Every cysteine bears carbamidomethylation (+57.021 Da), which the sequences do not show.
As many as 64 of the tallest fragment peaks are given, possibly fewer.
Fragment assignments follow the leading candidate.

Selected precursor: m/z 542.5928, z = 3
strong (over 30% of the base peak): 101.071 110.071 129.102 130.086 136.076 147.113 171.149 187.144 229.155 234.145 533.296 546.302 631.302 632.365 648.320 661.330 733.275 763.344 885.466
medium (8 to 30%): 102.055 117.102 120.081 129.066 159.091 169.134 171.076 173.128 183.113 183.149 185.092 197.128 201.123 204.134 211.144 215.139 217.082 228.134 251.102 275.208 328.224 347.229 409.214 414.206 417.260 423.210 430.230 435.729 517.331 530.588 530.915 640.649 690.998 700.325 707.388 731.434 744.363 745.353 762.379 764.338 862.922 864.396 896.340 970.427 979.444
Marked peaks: 147.113 (y1 +K), 234.145 (y2 +S), 347.229 (y3 +L), 533.296 (y5 +GE), 648.320 (y6 +D), 763.344 (y7 +D), 864.396 (y8 +T), 417.260 (b3 +RFL), 546.302 (b4 +E), 661.330 (b5 +D), 762.379 (b6 +T), 129.102 (y1-H2O), 130.086 (y1-NH3), 744.363 (b6-H2O), 745.353 (b6-NH3), 423.210 (b7-H2O++), 102.055 (imm E), 120.081 (imm F)
Peptide candidates:
#1 RFLEDTTDDGELSK (prob. 99%)
Modified residues: none | Calculated mass: 1624.7580 Da | Intensity explained: 40% | From protein: Septin-4 (SEPTIN4, O43236) | Position in protein: 23-36 | Species: Homo sapiens

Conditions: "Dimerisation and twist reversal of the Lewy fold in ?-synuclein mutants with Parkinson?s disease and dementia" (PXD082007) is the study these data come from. The origin of the sample is Homo sapiens. Sample conditions: material: brain; extract: sarkosyl-insoluble fraction; method: label-free LC-MS/MS, Q Exactive Plus. The sample was digested using trypsin. Fragmentation: HCD.